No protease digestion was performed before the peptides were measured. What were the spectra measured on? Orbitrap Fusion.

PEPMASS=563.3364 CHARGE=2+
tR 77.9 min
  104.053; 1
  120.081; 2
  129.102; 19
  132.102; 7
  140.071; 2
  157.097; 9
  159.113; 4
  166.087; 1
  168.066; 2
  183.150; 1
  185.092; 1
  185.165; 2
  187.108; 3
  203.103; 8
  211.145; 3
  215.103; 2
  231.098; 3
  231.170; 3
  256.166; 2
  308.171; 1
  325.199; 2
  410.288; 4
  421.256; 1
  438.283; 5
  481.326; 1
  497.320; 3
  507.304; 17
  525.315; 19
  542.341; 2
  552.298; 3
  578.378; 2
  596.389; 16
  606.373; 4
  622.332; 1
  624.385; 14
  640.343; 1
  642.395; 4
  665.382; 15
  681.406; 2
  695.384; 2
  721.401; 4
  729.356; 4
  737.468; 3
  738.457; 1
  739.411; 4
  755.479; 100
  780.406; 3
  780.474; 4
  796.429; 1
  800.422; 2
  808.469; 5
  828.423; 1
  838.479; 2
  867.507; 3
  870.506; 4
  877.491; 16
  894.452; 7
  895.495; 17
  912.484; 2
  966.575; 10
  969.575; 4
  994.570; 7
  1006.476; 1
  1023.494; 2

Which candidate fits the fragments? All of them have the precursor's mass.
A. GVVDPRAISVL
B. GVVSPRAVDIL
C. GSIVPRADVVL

A fits best.

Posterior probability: 99%
Peak annotations:
129.102,a2
132.102,y1
157.097,b2
159.113,int SV-CO
187.108,int SV
215.103,int VD
231.170,y2
256.166,b3
325.199,int PRA
438.283,int PRAI
525.315,int PRAIS
624.385,int PRAISV
695.384,b7
737.468,y7-H2O
738.457,y7-NH3
755.479,y7
780.474,a8
808.469,b8
867.507,a9
870.506,y8
877.491,b9-H2O
895.495,b9
966.575,a10
969.575,y9
994.570,b10